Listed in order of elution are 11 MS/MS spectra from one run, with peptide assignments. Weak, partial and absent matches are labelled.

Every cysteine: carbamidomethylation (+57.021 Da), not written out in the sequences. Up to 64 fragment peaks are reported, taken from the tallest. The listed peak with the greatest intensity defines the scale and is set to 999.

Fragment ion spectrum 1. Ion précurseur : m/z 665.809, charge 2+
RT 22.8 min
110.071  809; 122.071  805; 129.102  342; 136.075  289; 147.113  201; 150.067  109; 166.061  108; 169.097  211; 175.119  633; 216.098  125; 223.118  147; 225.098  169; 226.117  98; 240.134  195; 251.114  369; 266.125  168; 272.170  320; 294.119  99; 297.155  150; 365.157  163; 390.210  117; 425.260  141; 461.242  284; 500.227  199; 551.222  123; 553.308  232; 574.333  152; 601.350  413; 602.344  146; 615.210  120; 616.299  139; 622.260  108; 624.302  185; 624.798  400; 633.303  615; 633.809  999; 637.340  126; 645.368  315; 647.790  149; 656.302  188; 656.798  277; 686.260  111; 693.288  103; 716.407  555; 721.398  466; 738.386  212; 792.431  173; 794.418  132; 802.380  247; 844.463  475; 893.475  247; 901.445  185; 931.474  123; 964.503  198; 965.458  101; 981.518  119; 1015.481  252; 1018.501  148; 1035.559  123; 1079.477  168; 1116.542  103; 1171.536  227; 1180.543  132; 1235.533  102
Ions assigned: 633.809 parent-CH4SO 2+, 110.071 imm(H), 175.119 y1, 716.407 y7, 844.463 y8, 645.368 y6, 461.242 y4, 656.798 parent-H2O 2+, 964.503 y9-NH3, 574.333 y5, 551.222 b5-CH4SO, 615.210 b5, 981.518 y9, 390.210 y3, 686.260 b6, 622.260 b6-CH4SO
Proposed peptide: [Formyl]-SM[Oxidation]SHQAAIASQR
Reliability: 0.55
Also possible: SM[Oxidation]S[Formyl]HQAAIASQR [0.20]; S[Formyl]M[Oxidation]SHQAAIASQR [0.10]
The doubt is over which residue is modified.

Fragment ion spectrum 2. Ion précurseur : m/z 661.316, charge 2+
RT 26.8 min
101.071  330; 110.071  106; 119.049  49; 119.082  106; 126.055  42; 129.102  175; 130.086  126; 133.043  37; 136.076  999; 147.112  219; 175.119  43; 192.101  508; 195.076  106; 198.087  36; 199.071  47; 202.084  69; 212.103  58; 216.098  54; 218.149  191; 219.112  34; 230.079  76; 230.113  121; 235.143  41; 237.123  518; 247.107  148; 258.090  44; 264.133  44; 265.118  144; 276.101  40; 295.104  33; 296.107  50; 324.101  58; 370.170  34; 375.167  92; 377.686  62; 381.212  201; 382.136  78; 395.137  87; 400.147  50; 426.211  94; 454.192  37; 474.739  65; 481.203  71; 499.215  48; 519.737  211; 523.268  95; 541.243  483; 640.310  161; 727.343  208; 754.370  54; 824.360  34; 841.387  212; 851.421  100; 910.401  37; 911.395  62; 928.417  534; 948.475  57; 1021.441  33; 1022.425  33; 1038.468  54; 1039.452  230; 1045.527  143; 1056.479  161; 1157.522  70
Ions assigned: 101.071 a1, 1045.527 y10, 851.421 y8, 523.268 y10 2+, 426.211 y8 2+, 474.739 y9 2+, 377.686 y7 2+, 212.103 b2-CH4SO, 948.475 y9, 754.370 y7, 258.090 b2-H2O, 175.119 y1, 276.101 b2, 133.043 imm(C(cam))
Proposed peptide: QM[Oxidation]PPPPPCPAGR picked at isotope +1
Reliability: 0.65

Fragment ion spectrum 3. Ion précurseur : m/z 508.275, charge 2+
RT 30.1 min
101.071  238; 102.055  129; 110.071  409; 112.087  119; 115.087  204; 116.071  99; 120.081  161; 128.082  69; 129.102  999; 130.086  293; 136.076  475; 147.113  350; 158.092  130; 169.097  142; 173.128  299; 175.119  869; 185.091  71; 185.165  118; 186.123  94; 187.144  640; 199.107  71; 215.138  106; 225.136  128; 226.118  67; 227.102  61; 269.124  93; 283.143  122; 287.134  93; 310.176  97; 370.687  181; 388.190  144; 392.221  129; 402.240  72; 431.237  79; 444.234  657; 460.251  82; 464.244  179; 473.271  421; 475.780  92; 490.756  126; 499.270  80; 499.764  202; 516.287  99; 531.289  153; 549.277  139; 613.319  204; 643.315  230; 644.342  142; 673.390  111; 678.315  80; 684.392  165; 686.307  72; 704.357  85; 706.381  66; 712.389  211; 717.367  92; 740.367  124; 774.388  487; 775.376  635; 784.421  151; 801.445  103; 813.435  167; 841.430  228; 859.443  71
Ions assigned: 175.119 y1, 774.388 y7, 841.430 b8, 712.389 b7, 613.319 b6, 499.764 parent-NH3 2+, 464.244 y8-NH3 2+, 813.435 a8, 684.392 a7, 531.289 y5, 158.092 y1-NH3, 102.055 imm(E), 225.136 b2-NH3, 112.087 imm(R-NH3), 287.134 y2-NH3, 717.367 y6, 460.251 y4, 499.270 parent-H2O 2+
Proposed peptide: AR[Methyl]GWAGVER
Reliability: 0.90
Bond coverage: 7 of 8

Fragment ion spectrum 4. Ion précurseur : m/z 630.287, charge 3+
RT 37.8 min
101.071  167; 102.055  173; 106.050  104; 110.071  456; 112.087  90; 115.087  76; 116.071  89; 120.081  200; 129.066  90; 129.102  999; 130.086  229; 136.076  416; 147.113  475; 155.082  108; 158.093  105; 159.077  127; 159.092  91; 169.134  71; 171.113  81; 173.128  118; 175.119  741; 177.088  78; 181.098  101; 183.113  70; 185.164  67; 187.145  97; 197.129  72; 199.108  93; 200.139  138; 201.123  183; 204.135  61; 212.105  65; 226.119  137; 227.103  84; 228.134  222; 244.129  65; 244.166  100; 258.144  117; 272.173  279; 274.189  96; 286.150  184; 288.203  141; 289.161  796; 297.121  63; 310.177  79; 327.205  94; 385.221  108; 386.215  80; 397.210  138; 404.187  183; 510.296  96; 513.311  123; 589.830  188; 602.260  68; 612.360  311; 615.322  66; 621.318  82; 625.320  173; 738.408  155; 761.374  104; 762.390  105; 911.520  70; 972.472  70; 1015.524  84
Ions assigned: 129.102 y1-H2O, 147.113 y1, 136.076 imm(Y), 130.086 y1-NH3, 625.320 y5, 101.071 imm(Q), 738.408 y6, 397.210 y3, 226.119 b2-NH3, 510.296 y4, 199.108 y3 2+, 310.177 y2, 972.472 y8
Proposed peptide: KNDQDNNSSM[Oxidation]IDISYK picked at isotope +1
Reliability: 0.85
Bond coverage: 7 of 15

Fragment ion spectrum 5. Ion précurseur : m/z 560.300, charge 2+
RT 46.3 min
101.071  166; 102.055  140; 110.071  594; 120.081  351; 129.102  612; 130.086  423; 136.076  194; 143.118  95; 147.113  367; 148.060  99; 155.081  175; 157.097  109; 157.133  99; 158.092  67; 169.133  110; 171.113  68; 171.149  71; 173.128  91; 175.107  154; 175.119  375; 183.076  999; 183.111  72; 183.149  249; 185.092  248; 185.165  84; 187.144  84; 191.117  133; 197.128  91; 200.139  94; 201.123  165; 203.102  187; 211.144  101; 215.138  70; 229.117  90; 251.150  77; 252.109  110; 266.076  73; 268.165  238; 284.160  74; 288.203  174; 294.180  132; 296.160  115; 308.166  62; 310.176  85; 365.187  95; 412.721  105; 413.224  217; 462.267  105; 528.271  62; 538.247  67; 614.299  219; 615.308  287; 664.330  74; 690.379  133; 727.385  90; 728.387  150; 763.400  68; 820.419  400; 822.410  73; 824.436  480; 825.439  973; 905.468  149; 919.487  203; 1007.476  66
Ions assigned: 183.076 b2, 110.071 imm(H), 824.436 y7, 175.119 y1, 268.165 a3, 614.299 y5, 155.081 a2, 101.071 imm(Q), 296.160 b3, 412.721 y7 2+, 727.385 y6, 158.092 y1-NH3
Proposed peptide: [Formyl]-GPLPLSSQHR
Reliability: 0.65

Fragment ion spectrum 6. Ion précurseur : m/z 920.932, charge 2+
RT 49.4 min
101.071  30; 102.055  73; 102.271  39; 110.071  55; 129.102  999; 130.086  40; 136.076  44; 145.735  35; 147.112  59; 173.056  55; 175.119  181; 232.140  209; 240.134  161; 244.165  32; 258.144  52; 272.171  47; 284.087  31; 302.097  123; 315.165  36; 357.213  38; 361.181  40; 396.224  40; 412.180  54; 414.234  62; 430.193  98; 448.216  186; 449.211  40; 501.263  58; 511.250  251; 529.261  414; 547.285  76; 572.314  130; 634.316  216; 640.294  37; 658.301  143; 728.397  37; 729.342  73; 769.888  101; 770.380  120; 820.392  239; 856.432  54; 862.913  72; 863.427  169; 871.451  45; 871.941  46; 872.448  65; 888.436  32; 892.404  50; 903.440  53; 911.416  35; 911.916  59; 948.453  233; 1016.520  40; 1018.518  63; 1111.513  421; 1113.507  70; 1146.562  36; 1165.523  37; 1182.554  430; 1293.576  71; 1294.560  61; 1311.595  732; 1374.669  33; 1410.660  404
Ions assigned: 1311.595 y11, 1182.554 y10, 1111.513 y9, 529.261 b5, 1410.660 y12, 511.250 b5-H2O, 820.392 y7, 948.453 y8, 634.316 y6, 232.140 y2, 448.216 y4, 175.119 y1, 240.134 internal-EK-H2O, 658.301 b6, 302.097 b3, 769.888 y13 2+, 430.193 b4, 547.285 y5, 729.342 b7, 102.055 imm(E), 862.913 y15 2+, 1293.576 b11, 414.234 internal-GEKV, 1294.560 y11-NH3, 911.916 parent-NH3 2+, 501.263 a5, 173.056 b2, 412.180 b4-H2O, 258.144 internal-EK, 892.404 b8, 136.076 imm(Y), 361.181 y3, 357.213 internal-EKV, 1165.523 y10-NH3, 640.294 b6-H2O, 315.165 internal-GEK, 911.416 parent-H2O 2+, 284.087 b3-H2O, 101.071 imm(Q)
Proposed peptide: DGEKVEAYQWSVSEGR picked at isotope +1
Reliability: 0.99
Bond coverage: 15 of 15

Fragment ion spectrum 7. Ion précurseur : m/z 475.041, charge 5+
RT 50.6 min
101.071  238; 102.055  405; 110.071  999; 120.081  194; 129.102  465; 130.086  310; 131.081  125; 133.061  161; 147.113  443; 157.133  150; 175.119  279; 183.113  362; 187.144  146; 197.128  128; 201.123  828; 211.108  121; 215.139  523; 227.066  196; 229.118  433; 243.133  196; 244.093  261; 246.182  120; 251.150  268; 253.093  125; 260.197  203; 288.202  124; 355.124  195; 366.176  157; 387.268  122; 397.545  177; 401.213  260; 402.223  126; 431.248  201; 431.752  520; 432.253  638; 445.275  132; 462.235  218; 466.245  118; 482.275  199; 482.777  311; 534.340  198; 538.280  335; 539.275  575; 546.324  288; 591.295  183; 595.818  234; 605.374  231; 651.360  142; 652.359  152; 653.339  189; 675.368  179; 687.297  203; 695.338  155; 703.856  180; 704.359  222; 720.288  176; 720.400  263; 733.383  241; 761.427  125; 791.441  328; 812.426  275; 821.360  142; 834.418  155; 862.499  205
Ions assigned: 110.071 imm(H), 539.275 y9 2+, 215.139 a2, 129.102 y1-H2O, 147.113 y1, 102.055 imm(E), 130.086 y1-NH3, 546.324 y5, 812.426 y7, 101.071 imm(Q), 595.818 y10 2+, 704.359 y12 2+ isotope, 462.235 y8-NH3 2+, 260.197 y2, 243.133 b2, 591.295 y15 3+, 703.856 y12 2+, 675.368 y6, 397.545 y10 3+, 366.176 internal-LHD, 695.338 y12-NH3 2+, 445.275 y4
Proposed peptide: LEDQLHDLTDLHQHETANLK picked at isotope +1
Reliability: 0.99
Bond coverage: 11 of 19

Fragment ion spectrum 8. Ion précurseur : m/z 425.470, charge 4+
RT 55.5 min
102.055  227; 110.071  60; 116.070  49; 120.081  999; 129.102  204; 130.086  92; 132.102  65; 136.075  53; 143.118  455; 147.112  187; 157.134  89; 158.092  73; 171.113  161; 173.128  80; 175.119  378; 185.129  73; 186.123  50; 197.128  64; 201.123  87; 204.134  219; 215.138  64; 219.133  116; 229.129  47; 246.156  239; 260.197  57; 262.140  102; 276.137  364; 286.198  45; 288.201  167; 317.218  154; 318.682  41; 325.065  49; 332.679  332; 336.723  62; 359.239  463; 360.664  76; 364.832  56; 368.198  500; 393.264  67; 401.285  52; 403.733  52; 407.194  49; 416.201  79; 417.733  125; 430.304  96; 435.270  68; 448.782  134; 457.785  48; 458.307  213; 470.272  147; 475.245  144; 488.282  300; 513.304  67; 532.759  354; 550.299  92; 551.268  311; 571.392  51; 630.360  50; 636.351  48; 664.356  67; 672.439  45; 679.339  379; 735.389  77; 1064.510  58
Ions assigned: 120.081 imm(F), 368.198 b7 2+, 359.239 y3, 143.118 internal-AV-CO, 175.119 y1, 276.137 b5 2+, 532.759 b10 2+, 332.679 b6 2+, 551.268 b5, 488.282 y4, 246.156 y2, 102.055 imm(E), 171.113 internal-AV, 470.272 y4-H2O, 475.245 b9 2+, 417.733 b8 2+, 157.134 internal-LA-CO, 735.389 b7, 158.092 y1-NH3, 185.129 internal-LA, 664.356 b6, 110.071 imm(H), 1064.510 b10, 229.129 y2-NH3
Proposed peptide: RGEAHLAVN[Deamidated]DFELAR
Reliability: 0.99
Bond coverage: 10 of 14

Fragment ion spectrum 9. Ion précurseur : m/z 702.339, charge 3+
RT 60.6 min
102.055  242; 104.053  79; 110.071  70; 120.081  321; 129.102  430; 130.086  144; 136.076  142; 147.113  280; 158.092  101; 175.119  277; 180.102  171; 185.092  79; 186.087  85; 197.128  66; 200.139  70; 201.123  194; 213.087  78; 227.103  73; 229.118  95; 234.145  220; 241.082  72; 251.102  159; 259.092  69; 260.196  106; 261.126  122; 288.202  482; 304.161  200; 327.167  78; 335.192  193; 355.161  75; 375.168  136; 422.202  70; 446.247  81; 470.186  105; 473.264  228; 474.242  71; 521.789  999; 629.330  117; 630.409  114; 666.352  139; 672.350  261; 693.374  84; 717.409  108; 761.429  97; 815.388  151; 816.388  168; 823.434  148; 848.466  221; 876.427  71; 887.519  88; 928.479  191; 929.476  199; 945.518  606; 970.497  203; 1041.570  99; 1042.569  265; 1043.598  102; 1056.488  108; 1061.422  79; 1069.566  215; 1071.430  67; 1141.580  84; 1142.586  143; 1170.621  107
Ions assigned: 521.789 y9 2+, 945.518 y8, 288.202 y2, 175.119 y1, 1042.569 y9, 102.055 a1, 473.264 y8 2+, 848.466 y7, 158.092 y1-NH3, 761.429 y6, 1061.422 b9, 104.053 imm(M), 213.087 b2-H2O
Proposed peptide: ETAKDEEEEPPSMTQLLR picked at isotope +2
Reliability: 0.90
Bond coverage: 6 of 17

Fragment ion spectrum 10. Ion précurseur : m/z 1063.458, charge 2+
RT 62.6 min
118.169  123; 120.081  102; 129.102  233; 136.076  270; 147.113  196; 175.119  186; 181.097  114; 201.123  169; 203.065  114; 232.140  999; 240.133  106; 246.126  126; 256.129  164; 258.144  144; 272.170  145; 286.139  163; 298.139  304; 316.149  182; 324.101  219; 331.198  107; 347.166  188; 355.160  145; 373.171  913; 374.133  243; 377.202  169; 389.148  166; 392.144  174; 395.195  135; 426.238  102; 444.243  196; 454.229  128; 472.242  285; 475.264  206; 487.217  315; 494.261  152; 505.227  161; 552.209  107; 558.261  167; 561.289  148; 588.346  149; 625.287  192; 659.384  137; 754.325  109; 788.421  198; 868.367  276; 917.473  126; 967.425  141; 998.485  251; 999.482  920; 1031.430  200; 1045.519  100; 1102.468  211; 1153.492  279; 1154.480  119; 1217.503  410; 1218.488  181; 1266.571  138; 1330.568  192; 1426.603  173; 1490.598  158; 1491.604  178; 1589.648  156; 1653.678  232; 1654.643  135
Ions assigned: 373.171 b4, 1217.503 y10, 298.139 b3-H2O, 472.242 b5, 1153.492 y10-CH4SO, 868.367 y7, 136.076 imm(Y), 129.102 y1-H2O, 1653.678 y13, 1102.468 y9, 1031.430 y8, 147.113 y1, 444.243 a5, 1330.568 y11, 625.287 y5, 316.149 b3, 1491.604 y12 isotope, 1426.603 y12-CH4SO, 377.202 y3, 389.148 internal-CID, 1490.598 y12, 561.289 y5-CH4SO, 355.160 b4-H2O, 258.144 y2-H2O, 454.229 b5-H2O, 203.065 b2, 754.325 y6, 552.209 internal-YCID
Proposed peptide: DSLGVYCIDAYNETM[Oxidation]TEK picked at isotope +1
Reliability: 0.99
Bond coverage: 14 of 17

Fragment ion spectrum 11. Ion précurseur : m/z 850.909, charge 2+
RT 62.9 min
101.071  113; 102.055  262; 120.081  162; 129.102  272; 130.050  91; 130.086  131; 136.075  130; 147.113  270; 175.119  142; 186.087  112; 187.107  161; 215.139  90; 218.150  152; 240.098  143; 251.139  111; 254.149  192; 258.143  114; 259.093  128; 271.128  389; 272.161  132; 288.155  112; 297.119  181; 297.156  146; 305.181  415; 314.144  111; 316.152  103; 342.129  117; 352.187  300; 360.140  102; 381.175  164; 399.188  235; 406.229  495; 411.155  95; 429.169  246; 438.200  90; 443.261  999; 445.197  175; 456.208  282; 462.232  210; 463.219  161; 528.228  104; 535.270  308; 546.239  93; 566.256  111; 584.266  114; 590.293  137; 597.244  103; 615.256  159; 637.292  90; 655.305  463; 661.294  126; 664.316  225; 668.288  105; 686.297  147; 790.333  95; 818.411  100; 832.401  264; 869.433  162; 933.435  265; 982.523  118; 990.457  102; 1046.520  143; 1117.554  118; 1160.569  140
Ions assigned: 443.261 y4, 655.305 b6, 271.128 b2, 456.208 b4, 129.102 y1-H2O, 147.113 y1, 933.435 y8, 102.055 imm(E), 399.188 b3, 381.175 b3-H2O, 869.433 y8-CH4SO, 297.156 internal-PAQ, 1046.520 y9, 590.293 y5, 130.086 y1-NH3, 982.523 y9-CH4SO, 1117.554 y10, 584.266 b5, 258.143 y2-NH3, 101.071 imm(Q), 566.256 b5-H2O, 314.144 internal-QGQ, 818.411 y7, 438.200 b4-H2O, 637.292 b6-H2O
Proposed peptide: [Formyl]-LEQGQAIDDLM[Oxidation]PAQK
Reliability: 0.80

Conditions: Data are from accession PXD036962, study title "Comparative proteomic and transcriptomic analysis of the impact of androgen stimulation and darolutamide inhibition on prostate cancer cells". Source organism: Homo sapiens. Sample details: strain: VCaP; material: prostate cancer cell line. The digest was prepared with trypsin. Fragmentation by HCD; spectra measured on Q Exactive Plus.